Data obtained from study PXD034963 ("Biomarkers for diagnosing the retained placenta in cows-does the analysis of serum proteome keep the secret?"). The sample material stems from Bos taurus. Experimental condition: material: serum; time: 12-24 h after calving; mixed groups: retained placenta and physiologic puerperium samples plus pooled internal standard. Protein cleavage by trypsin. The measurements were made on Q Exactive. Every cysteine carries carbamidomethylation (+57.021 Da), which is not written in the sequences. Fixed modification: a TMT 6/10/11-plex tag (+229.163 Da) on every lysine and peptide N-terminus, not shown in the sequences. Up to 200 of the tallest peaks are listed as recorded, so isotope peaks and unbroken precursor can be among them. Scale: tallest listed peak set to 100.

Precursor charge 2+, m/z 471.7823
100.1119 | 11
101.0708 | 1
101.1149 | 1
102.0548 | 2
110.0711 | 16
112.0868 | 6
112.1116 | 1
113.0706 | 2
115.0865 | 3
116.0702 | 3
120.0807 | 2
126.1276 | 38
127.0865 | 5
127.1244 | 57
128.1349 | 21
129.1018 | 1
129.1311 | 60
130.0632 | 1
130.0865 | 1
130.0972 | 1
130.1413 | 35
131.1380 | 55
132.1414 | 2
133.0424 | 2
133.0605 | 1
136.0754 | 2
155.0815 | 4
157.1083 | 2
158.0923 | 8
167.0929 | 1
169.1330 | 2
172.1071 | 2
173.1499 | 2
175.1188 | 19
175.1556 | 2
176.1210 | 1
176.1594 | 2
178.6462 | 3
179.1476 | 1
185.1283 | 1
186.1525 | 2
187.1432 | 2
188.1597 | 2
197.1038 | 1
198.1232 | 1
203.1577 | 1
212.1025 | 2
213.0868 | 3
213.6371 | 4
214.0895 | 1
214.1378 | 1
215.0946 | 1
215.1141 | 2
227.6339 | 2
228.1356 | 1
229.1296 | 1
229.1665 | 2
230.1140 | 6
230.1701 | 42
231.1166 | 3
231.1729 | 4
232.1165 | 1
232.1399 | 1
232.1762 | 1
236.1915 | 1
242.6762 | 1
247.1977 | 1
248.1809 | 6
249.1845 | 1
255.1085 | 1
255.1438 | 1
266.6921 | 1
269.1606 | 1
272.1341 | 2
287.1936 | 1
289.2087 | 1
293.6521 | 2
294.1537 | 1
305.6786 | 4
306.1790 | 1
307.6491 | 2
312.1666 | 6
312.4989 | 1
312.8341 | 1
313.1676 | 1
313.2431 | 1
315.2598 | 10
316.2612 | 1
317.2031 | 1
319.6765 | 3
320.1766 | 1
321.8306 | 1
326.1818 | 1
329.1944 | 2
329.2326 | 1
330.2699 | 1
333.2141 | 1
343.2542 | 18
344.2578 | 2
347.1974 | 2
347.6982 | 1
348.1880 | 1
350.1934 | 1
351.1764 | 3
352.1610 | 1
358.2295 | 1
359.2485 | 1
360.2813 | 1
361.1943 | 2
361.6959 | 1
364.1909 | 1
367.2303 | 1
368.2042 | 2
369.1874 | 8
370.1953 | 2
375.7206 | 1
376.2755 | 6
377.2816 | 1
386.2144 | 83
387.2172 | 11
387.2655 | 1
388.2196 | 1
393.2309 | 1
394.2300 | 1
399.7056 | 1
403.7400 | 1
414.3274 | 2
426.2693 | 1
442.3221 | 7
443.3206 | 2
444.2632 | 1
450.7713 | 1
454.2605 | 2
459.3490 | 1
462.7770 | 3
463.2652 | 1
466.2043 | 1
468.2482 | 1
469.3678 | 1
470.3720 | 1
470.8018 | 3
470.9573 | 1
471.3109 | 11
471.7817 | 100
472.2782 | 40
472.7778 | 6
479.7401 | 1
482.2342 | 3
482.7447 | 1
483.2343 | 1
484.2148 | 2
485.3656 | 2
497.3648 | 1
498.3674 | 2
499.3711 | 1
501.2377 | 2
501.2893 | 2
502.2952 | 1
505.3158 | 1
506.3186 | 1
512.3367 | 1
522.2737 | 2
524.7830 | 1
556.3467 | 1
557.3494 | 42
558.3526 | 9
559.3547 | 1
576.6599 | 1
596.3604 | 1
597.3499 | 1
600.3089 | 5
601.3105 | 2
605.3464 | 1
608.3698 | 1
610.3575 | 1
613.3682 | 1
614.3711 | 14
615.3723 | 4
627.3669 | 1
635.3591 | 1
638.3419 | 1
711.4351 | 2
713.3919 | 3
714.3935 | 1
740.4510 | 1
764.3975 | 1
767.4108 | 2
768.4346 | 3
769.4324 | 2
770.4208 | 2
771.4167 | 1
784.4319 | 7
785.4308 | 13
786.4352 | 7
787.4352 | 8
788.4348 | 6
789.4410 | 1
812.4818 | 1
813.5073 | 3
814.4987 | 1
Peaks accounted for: 175.1188 = y1+ | 232.1399 = y2+ | 329.1944 = y3+ | 386.2144 = y4+ | 501.2377 = y5+ | 600.3089 = y6+ | 343.2542 = b1+ | 442.3221 = b2+ | 557.3494 = b3+ | 614.3711 = b4+ | 157.1083 = y1-H2O+ | 158.0923 = y1-NH3+ | 215.1141 = y2-NH3+ | 312.1666 = y3-NH3+ | 368.2042 = y4-H2O+ | 369.1874 = y4-NH3+ | 484.2148 = y5-NH3+ | 596.3604 = b4-H2O+ | 315.2598 = a1+ | 414.3274 = a2+ | 462.7770 = p-H2O++ | 463.2652 = p-NH3++ | 471.7817 = p++ | 127.0865 = int(GP-CO) | 155.0815 = int(GP) | 212.1025 = int(GPG) | 112.0868 = imm. R-NH3 | 230.1701 = intact tag | 126.1276 = reporter | 127.1244 = reporter | 128.1349 = reporter | 129.1311 = reporter | 130.1413 = reporter | 131.1380 = reporter | 132.1414 = reporter 13C | 176.1210 = y1+ 13C | 231.1729 = intact tag 13C | 232.1762 = intact tag 13C2 | 313.1676 = y3-NH3+ 13C | 316.2612 = a1+ 13C | 344.2578 = b1+ 13C | 387.2172 = y4+ 13C | 388.2196 = y4+ 13C2 | 558.3526 = b3+ 13C | 559.3547 = b3+ 13C2 | 601.3105 = y6+ 13C | 615.3723 = b4+ 13C
Best candidate: LVDGPGR
Confidence: confident
Elemental formula: C38[13C]4H72N11[15N]O12
Calculated monoisotopic mass: 941.5497 Da
Matched intensity: 68%
Cleavages seen: 6 of 6
Protein: CD5 molecule like (CD5L, A6QNW7)
Protein positions: 239-245
Species: Bos taurus
Observed mass: 941.550 Da
Residues the ladder does not order: none